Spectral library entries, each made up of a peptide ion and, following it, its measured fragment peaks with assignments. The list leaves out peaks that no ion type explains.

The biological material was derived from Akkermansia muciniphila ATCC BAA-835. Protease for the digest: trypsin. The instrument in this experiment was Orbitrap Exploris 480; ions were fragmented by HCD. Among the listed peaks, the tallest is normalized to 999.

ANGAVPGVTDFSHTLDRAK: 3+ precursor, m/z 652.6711
155.081 33 int. PG
169.061 29 b2-NH3
172.071 12 int. NG
186.087 47 b2
225.098 27 b3-H2O
226.081 16 b3-NH3
228.134 15 int. GAV
243.109 117 b3
254.150 33 int. VPG
286.151 31 a4
296.135 54 b4-H2O
297.119 120 b4-NH3
314.146 86 b4
342.177 30 int. NGAV
355.198 13 int. PGVT
374.251 39 y3
385.219 28 a5
395.204 22 b5-H2O
396.189 34 b5-NH3
413.215 22 b5
470.225 54 int. PGVTD
489.277 16 y4
537.786 14 y9(2+)
602.362 17 y5
645.824 56 y11(2+)
646.991 12 p-NH3(3+)
695.357 25 y12(2+)
703.409 37 y6
723.870 73 y13(2+)
763.392 117 y14-H2O(2+)
772.397 999 y14(2+)
812.922 11 y15-H2O(2+)
813.423 15 y15-NH3(2+)
821.930 107 y15(2+)
840.469 36 y7
885.963 45 y17(2+)
927.498 48 y8
1074.570 59 y9
1189.600 31 y10
1290.647 47 y11
1446.744 13 y13
1543.790 13 y14
Chance of being right: 0.99